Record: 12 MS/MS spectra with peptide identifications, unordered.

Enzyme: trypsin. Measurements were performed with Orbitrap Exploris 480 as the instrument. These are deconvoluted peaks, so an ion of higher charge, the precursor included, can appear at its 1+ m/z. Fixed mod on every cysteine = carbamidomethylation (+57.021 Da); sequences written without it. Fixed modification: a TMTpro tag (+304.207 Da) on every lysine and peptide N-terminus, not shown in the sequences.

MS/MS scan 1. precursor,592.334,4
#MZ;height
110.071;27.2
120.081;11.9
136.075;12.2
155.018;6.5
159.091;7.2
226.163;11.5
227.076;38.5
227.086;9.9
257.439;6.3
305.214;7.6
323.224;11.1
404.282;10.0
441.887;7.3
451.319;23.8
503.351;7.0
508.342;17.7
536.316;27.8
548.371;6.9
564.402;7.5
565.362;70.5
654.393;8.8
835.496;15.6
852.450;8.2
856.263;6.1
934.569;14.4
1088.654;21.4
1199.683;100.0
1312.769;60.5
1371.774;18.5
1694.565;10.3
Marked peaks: imm. H = 110.071 | imm. F = 120.081 | y1(2+) = 226.163 | intact tag = 305.214 | b1 = 404.282 | y1 = 451.319 | b2 = 503.351 | y2 = 508.342 | b7(2+) = 536.316 | y3 = 565.362 | b5 = 835.496 | b6 = 934.569 | b8 = 1199.683 | b9 = 1312.769
Suggested sequence: VVFQGVHQLMGSDVGGK
Est. probability: 99%
Bonds covered: 10 of 16; Residues the ladder does not order: F3-G5, M10-V14

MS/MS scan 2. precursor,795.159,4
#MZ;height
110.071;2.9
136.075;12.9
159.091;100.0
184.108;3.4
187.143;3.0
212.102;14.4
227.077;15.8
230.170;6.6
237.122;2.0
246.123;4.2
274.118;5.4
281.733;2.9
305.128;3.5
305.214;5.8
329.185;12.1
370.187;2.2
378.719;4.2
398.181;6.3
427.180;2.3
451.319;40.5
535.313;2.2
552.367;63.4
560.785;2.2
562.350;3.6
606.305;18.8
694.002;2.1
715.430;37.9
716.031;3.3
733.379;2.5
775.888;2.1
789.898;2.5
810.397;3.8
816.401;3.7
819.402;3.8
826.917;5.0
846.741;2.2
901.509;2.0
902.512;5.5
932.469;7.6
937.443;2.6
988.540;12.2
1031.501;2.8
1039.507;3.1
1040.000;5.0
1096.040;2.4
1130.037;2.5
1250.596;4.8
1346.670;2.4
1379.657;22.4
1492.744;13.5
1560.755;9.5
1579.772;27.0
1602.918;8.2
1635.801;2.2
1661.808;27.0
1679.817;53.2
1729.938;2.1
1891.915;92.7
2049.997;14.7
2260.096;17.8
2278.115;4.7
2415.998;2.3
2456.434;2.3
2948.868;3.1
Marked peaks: imm. Y = 136.075 | imm. W = 159.091 | int. PN-CO = 184.108 | int. PN = 212.102 | int. SW-CO = 246.123 | int. SW = 274.118 | intact tag = 305.214 | int. PNW = 398.181 | y1 = 451.319 | y2 = 552.367 | b3 = 606.305 | y3 = 715.430 | y4 = 901.509 | b14-NH3(2+) = 937.443 | y5 = 988.540 | b8 = 1250.596 | b11-H2O = 1560.755 | b12-H2O = 1661.808 | b12 = 1679.817 | b17-NH3 = 2260.096
Suggested sequence: EGDLRDEMQLSTPNWLSWYTK
Est. probability: 90%
Bonds covered: 8 of 20; Residues the ladder does not order: E1-D3, L4-M8, Q9-T12, P13-L16

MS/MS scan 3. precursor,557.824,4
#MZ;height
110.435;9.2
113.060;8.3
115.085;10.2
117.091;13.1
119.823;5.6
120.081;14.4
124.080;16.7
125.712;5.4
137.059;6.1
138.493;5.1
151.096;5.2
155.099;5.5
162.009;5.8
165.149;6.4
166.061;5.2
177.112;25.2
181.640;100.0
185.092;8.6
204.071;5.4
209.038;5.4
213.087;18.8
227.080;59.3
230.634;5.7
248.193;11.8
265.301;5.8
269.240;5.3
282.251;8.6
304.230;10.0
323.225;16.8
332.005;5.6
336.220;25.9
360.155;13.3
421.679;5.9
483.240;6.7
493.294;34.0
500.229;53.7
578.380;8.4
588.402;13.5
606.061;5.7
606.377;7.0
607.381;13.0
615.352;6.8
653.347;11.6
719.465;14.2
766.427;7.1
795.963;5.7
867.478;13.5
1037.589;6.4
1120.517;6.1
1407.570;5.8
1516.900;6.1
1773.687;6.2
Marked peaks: imm. F = 120.081 | y4 = 483.240 | b2 = 493.294 | a3 = 578.380 | b3 = 606.377 | y6 = 653.347 | b4 = 719.465 | y7 = 766.427 | y8 = 867.478 | y10 = 1037.589
Suggested sequence: STILPDFIGLTIAVHNGR
Est. probability: 90%
Bonds covered: 8 of 17; Residues the ladder does not order: S1-T2, P5-I8, G9-L10, A13-V14, H15-R18

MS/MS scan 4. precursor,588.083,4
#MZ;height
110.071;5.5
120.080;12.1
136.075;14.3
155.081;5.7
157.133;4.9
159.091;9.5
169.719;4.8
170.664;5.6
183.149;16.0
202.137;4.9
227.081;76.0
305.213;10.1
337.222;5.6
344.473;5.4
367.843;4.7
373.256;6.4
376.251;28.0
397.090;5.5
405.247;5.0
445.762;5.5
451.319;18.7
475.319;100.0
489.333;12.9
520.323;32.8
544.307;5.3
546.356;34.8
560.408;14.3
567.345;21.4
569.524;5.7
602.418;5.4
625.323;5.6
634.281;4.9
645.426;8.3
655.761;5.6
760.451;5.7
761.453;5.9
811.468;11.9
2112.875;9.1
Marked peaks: imm. F = 120.080 | intact tag = 305.213 | y3 = 373.256 | b1 = 376.251 | b2 = 489.333 | y4 = 520.323 | b3 = 546.356 | b4 = 645.426 | b5 = 760.451
Suggested sequence: ALGVDQQALADTTGAIFVVR
Est. probability: 90%
Bonds covered: 7 of 19; Residues the ladder does not order: Q6-I16, V18-R20

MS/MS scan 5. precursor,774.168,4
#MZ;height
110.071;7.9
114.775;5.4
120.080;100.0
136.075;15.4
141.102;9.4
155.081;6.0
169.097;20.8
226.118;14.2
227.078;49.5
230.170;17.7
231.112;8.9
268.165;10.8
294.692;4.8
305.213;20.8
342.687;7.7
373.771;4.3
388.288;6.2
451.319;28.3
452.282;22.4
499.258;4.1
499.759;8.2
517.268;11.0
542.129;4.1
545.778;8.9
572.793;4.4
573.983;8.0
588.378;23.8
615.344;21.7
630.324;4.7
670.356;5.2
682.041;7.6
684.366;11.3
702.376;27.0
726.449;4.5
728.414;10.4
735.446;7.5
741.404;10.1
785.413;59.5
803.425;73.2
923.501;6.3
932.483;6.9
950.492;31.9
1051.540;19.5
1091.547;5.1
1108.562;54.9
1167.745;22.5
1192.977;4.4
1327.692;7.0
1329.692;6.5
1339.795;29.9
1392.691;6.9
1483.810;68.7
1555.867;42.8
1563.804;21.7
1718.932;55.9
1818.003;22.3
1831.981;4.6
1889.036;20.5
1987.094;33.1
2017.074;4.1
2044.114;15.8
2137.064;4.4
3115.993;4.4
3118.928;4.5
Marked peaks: imm. H = 110.071 | imm. F = 120.080 | imm. Y = 136.075 | int. PA-CO = 141.102 | int. GP = 155.081 | int. PA = 169.097 | int. GPA = 226.118 | int. PAV = 268.165 | y2(2+) = 294.692 | intact tag = 305.213 | y1 = 451.319 | b1 = 452.282 | y2 = 588.378 | b2 = 615.344 | b3-H2O = 684.366 | b3 = 702.376 | y3 = 735.446 | b4-H2O = 785.413 | b4 = 803.425 | b5-H2O = 932.483 | b5 = 950.492 | b6 = 1051.540 | b7 = 1108.562 | y4 = 1167.745 | y6 = 1339.795 | y8 = 1555.867 | y9 = 1718.932 | y10 = 1818.003 | y11 = 1889.036
Suggested sequence: FYSTFTGPAVYTDGDKFHK
Est. probability: 99%
Bonds covered: 16 of 18; Residues the ladder does not order: T12-D13, G14-D15

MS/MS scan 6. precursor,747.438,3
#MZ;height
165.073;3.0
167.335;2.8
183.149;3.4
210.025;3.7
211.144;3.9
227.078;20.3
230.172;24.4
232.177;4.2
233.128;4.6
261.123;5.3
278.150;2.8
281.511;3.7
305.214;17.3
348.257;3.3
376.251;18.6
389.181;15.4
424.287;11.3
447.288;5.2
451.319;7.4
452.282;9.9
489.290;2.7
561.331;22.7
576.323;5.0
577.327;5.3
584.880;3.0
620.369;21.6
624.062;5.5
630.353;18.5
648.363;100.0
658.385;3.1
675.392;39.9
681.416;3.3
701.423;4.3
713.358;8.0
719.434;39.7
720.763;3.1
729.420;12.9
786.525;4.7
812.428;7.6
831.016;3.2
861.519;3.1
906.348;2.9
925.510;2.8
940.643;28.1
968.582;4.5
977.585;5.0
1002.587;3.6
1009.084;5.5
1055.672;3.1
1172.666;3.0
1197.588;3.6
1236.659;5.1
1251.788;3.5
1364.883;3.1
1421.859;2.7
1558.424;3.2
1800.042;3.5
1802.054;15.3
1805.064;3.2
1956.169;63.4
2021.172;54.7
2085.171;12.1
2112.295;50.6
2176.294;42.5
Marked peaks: intact tag = 305.214 | a1 = 424.287 | y1 = 451.319 | b1 = 452.282 | y5(2+) = 584.880 | b3 = 713.358 | b4 = 812.428 | b5-CH4SO = 861.519 | b5 = 925.510 | y3 = 940.643 | y4 = 1055.672 | b8-CH4SO = 1236.659 | y6-CH4SO = 1251.788
Suggested sequence: FM(ox)NVLM(ox)LDGKK
Est. probability: 90%
Bonds covered: 8 of 10; Residues the ladder does not order: M2-N3, G9-K10

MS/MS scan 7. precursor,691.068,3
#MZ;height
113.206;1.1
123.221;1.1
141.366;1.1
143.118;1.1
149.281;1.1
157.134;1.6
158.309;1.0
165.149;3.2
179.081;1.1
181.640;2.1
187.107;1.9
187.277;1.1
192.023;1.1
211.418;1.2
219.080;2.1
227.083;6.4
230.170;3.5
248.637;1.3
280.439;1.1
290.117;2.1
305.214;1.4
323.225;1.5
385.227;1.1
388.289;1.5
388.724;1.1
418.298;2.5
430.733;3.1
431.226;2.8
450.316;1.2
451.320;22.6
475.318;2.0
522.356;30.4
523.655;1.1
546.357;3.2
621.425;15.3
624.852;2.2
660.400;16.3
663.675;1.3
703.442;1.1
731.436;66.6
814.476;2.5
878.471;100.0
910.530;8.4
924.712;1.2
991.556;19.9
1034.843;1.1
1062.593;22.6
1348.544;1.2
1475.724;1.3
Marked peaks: int. VS = 187.107 | int. AM(ox) = 219.080 | int. SMA = 290.117 | intact tag = 305.214 | b1 = 418.298 | y1 = 451.320 | b2 = 475.318 | y2 = 522.356 | b3 = 546.357 | y3 = 621.425 | b4 = 660.400 | a5 = 703.442 | b5 = 731.436 | b6-CH4SO = 814.476 | b6 = 878.471 | y6 = 910.530 | b7 = 991.556 | b8 = 1062.593
Suggested sequence: LGANAM(ox)LAVSMAVAK
Est. probability: 99%
Bonds covered: 12 of 14; Residues the ladder does not order: S10-A12

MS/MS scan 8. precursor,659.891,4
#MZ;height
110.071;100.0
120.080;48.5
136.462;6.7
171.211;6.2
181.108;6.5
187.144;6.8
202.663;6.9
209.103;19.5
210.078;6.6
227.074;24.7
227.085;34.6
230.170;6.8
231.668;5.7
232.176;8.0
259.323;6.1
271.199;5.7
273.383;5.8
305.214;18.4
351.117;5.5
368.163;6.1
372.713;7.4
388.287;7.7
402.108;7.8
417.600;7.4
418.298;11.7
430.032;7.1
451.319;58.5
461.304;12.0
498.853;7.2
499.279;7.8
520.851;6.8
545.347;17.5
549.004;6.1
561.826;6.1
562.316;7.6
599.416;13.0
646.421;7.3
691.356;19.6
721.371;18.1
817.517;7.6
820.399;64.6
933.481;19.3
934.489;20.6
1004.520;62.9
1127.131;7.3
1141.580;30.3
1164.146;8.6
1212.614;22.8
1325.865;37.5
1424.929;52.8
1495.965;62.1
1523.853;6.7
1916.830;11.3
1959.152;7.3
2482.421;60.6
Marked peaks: imm. H = 110.071 | int. AH-CO = 181.108 | int. AH = 209.103 | intact tag = 305.214 | y1 = 451.319 | y3(2+) = 498.853 | b3 = 562.316 | b4 = 691.356 | b5 = 820.399 | b6 = 933.481 | b6 iso1 = 934.489 | b7 = 1004.520 | b8 = 1141.580 | b9 = 1212.614 | y6 = 1325.865 | y7 = 1424.929 | y8 = 1495.965
Suggested sequence: AGEEELAHAVETVLKK
Est. probability: 99%
Bonds covered: 10 of 15; Residues the ladder does not order: A1-E3, E11-V13, L14-K15

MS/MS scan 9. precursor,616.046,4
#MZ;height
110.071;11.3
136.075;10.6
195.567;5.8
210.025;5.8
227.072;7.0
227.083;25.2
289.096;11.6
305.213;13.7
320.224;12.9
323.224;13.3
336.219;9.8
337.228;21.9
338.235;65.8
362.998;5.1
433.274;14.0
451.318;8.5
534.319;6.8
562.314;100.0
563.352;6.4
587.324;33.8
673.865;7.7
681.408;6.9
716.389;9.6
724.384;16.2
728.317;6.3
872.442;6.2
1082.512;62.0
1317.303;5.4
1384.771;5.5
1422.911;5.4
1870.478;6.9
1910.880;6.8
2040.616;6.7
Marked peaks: imm. H = 110.071 | intact tag = 305.213 | b2 = 433.274 | a3 = 534.319 | b3 = 562.314 | y6 = 587.324 | b5 = 716.389 | y7 = 724.384 | b7-H2O = 872.442 | y10 = 1082.512
Suggested sequence: GAEPGSSVETCPTCHGAGQVR
Est. probability: 90%
Bonds covered: 6 of 20; Residues the ladder does not order: G1-A2, P4-G5, S6-C11, P12-C14, G16-R21

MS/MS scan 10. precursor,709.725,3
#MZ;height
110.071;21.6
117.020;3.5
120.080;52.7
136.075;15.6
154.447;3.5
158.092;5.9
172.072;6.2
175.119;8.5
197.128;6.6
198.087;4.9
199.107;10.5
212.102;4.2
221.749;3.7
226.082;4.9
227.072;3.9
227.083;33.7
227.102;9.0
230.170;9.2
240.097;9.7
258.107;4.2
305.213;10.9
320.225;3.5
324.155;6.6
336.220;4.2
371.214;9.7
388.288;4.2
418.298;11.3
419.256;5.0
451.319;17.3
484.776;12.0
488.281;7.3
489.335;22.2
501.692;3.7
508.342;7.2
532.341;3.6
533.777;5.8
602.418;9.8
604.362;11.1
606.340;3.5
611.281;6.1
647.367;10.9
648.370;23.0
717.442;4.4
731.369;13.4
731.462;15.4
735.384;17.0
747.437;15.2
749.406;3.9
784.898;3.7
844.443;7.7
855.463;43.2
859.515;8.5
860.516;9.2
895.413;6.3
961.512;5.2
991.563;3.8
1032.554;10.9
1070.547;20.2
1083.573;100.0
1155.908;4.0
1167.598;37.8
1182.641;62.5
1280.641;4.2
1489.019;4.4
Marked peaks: y1-NH3 = 158.092 | y1 = 175.119 | intact tag = 305.213 | int. PPE = 324.155 | b1 = 418.298 | y4 = 488.281 | b2 = 489.335 | b3 = 602.418 | y7 = 731.369 | b4 = 731.462 | y8 = 844.443 | b5 = 859.515 | b5 iso1 = 860.516 | y10 = 1070.547 | y11 = 1167.598
Suggested sequence: IALEQTPPELGADIAER
Est. probability: 99%
Bonds covered: 11 of 16; Residues the ladder does not order: P8-E9, G11-D13, I14-E16

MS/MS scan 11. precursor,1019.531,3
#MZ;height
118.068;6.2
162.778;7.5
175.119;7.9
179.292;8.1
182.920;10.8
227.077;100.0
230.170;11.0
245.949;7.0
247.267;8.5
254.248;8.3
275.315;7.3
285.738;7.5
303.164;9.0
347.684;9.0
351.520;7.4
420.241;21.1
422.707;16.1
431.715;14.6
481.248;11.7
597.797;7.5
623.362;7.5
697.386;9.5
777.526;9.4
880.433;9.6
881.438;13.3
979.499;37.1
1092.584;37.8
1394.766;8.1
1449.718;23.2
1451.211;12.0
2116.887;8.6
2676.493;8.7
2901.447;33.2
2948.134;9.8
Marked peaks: y1 = 175.119 | b1 = 420.241 | y11(2+) = 697.386 | y4 = 777.526 | b7 = 880.433 | b8 = 979.499 | b9 = 1092.584
Suggested sequence: DGGASSTVLVQNDDGSAQTGDIGKR
Est. probability: 90%
Bonds covered: 7 of 24; Residues the ladder does not order: G2-T7, V10-D14, G15-D21, I22-K24

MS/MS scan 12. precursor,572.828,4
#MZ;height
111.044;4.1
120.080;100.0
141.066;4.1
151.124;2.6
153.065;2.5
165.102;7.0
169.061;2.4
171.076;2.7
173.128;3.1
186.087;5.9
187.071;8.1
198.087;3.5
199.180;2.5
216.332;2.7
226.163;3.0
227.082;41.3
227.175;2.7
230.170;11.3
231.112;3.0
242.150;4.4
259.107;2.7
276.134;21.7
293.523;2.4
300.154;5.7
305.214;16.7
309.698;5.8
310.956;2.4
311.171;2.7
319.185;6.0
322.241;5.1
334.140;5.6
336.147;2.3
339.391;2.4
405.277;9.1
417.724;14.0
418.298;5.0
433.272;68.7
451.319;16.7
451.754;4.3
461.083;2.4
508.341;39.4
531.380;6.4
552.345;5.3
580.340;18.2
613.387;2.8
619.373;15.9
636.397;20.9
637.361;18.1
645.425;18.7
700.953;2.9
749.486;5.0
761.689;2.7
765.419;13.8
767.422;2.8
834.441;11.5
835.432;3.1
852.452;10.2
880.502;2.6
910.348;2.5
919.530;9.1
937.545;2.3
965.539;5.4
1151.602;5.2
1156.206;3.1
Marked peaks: imm. F = 120.080 | int. GE-H2O = 169.061 | int. GQ = 186.087 | int. GE = 187.071 | int. LI-CO = 199.180 | y1(2+) = 226.163 | int. LI = 227.175 | int. QL = 242.150 | int. FQ = 276.134 | int. IGE = 300.154 | intact tag = 305.214 | int. GEF = 334.140 | a1 = 405.277 | b1 = 433.272 | y1 = 451.319 | y2 = 508.341 | a2 = 552.345 | b2 = 580.340 | y3-NH3 = 619.373 | y3 = 636.397 | b3 = 637.361 | y4 = 749.486 | b4 = 765.419 | b5-H2O = 834.441 | b5-NH3 = 835.432 | b5 = 852.452 | a6 = 937.545 | b6 = 965.539 | b8 = 1151.602
Suggested sequence: QFGQSIGEFQLIQGK
Est. probability: 99%
Bonds covered: 11 of 14; Residues the ladder does not order: G7-E8, F9-L11